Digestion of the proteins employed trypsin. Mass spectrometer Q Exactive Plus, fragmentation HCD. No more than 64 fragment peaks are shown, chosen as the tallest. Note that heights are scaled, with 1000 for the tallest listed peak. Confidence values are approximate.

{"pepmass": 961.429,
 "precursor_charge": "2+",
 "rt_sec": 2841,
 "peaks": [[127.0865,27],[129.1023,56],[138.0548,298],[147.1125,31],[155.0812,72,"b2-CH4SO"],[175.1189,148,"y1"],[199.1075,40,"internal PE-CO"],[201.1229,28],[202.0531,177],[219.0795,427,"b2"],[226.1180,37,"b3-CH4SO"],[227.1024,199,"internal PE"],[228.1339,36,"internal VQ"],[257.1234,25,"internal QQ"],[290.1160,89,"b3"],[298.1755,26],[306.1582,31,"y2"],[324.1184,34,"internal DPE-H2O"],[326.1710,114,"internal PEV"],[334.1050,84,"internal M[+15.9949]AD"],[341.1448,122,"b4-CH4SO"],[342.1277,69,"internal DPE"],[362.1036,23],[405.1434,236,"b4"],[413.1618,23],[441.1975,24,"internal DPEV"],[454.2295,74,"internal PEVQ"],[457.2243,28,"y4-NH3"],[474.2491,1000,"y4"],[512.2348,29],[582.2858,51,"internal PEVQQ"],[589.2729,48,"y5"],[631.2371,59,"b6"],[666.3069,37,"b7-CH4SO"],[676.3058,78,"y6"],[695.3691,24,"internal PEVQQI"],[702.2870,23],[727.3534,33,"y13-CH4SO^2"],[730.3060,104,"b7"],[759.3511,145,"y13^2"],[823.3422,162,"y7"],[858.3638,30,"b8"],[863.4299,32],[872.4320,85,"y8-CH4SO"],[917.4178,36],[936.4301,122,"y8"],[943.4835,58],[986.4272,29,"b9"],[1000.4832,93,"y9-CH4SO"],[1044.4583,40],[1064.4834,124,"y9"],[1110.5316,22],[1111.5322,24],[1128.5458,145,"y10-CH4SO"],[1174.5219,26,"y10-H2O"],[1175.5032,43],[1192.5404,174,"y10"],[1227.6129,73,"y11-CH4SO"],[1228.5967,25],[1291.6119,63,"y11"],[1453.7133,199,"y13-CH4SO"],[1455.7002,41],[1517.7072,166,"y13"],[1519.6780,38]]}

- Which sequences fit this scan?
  {"AM[+15.9949]ADPEVQQIM[+15.9949]SDPAMR": "99%"}